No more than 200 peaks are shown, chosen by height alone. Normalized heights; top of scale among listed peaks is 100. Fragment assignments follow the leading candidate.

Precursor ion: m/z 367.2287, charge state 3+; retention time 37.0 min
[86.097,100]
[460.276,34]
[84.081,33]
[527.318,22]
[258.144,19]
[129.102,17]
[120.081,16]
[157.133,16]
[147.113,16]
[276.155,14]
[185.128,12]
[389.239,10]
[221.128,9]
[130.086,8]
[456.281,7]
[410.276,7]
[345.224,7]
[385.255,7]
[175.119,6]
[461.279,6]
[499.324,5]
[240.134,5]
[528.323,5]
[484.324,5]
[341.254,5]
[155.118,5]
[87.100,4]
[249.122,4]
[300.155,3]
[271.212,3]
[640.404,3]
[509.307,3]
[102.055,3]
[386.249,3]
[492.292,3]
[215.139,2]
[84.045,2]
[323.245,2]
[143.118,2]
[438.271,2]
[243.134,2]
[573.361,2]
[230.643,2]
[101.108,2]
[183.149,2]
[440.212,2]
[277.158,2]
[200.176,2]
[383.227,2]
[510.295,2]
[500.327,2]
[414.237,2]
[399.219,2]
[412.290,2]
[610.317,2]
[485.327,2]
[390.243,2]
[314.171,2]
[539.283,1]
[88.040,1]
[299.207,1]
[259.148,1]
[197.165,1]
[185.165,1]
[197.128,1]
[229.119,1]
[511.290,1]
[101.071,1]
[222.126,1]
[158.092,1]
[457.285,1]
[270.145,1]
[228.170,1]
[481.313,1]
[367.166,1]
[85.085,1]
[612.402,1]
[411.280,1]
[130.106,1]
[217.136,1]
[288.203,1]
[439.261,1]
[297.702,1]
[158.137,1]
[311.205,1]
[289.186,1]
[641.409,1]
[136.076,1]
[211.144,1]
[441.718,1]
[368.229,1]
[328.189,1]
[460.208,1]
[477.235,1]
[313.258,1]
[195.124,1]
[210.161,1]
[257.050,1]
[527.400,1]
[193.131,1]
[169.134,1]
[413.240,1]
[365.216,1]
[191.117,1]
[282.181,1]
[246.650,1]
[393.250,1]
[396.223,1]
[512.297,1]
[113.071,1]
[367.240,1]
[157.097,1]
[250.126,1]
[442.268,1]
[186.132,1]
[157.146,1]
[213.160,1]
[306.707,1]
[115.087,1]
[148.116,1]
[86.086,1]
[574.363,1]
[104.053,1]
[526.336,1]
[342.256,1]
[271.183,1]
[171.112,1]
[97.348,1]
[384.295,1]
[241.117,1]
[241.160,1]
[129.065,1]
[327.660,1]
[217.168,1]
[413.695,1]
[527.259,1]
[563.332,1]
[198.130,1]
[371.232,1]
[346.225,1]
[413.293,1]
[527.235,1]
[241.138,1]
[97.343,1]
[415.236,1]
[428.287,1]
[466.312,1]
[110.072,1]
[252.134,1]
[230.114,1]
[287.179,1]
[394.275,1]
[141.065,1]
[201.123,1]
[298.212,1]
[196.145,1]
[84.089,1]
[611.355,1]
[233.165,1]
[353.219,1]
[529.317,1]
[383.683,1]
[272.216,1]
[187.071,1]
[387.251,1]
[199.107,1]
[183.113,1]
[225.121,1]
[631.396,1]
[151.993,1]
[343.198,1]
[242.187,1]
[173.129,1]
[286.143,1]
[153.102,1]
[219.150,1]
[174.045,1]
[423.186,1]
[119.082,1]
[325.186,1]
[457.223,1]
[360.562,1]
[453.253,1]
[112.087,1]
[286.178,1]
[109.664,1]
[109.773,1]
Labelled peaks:
147.113  y1+
276.155  y2+
389.239  y3+
195.124  y3++
460.276  y4+
230.643  y4++
573.361  y5+
228.170  b2+
341.254  b3+
456.281  b4+
527.318  b5+
640.404  b6+
129.102  y1-H2O+
130.086  y1-NH3+
258.144  y2-H2O+
371.232  y3-H2O+
442.268  y4-H2O+
222.126  y4-NH3++
210.161  b2-H2O+
211.144  b2-NH3+
323.245  b3-H2O+
438.271  b4-H2O+
509.307  b5-H2O+
510.295  b5-NH3+
101.108  a1+
200.176  a2+
313.258  a3+
428.287  a4+
499.324  a5+
157.133  internal AI-CO
185.128  internal AI
185.165  internal VI-CO
187.071  internal DA
201.123  internal ID-CO
213.160  internal VI
215.139  internal LE-CO
225.121  internal LE-H2O
229.119  internal ID
243.134  internal LE
298.212  internal IAL
300.155  internal IDA
314.171  internal ALE
413.240  internal IDAI
84.045  Imm-E-H2O
84.081  Imm-K-NH3
86.097  Imm-L/I
88.040  Imm-D
102.055  Imm-E
85.085  Imm-K-NH3 M+1
87.100  Imm-L/I M+1
130.106  y1-H2O+ M+1
148.116  y1+ M+1
158.137  internal AI-CO M+1
186.132  internal AI M+1
259.148  y2-H2O+ M+1
277.158  y2+ M+1
342.256  b3+ M+1
390.243  y3+ M+1
457.285  b4+ M+1
461.279  y4+ M+1
500.327  a5+ M+1
528.323  b5+ M+1
574.363  y5+ M+1
641.409  b6+ M+1
Match: KVIDAIALEK, 99%
Formula: C50H90N12O15
Theoretical neutral mass: 1098.6649 Da
Precursor mass error: -0.5 ppm
Share of listed intensity explained: 73%
Bonds covered: 8 of 9
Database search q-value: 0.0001
Protein: Bifunctional protein FolD (folD, Q2RIB4)
Taxon: Moorella thermoacetica

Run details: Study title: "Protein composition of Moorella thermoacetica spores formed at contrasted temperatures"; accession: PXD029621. Taxon: Moorella thermoacetica ATCC 39073. Conditions of this sample: strain: ATCC 39073; material: spores; treatment: sporulation at 55 °C; medium: meat liver agar; extract: total spore protein extract. The sample was digested using trypsin. Fragmentation: HCD; instrument: Exactive Plus.